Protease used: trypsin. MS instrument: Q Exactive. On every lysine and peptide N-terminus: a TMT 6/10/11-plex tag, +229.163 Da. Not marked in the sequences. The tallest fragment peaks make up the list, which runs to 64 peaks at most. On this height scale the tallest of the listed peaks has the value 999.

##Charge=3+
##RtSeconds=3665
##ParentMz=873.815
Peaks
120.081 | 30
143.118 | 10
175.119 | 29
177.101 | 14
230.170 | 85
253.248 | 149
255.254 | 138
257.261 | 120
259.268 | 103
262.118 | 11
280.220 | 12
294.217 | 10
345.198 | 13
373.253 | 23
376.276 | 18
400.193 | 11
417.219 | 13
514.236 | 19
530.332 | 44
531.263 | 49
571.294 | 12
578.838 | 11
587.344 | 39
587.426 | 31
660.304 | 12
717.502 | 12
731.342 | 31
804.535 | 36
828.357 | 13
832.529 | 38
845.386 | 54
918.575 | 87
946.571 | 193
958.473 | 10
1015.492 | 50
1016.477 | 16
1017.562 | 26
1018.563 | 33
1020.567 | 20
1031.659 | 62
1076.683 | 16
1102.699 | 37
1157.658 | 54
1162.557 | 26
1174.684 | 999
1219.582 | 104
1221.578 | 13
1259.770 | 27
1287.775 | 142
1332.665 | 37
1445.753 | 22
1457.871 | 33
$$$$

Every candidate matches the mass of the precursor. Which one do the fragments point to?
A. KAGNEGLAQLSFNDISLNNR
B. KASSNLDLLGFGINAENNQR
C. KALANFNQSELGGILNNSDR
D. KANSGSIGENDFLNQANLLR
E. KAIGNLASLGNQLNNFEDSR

Option B. Series b and y, matched ions: 3 for A, 21 for B, 3 for C, 4 for D and 3 for E.

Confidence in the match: 99%
Peak labels:
immonium F	120.081
y1+	175.119
cleaved tag	230.170
int. GFG	262.118
b1++	294.217
b3++	373.253
y3-NH3+	400.193
y3+	417.219
y4-NH3+	514.236
b6++	530.332
y4+	531.263
b7-H2O++	578.838
b1+	587.426
y5+	660.304
a3+	717.502
y6+	731.342
a4+	804.535
y7-NH3+	828.357
b4+	832.529
y7+	845.386
a5+	918.575
b5+	946.571
y8+	958.473
y9+	1015.492
b7-NH3+	1157.658
y10+	1162.557
b7+	1174.684
y11+	1219.582
a8+	1259.770
b8+	1287.775
y12+	1332.665
y13+	1445.753
b10+	1457.871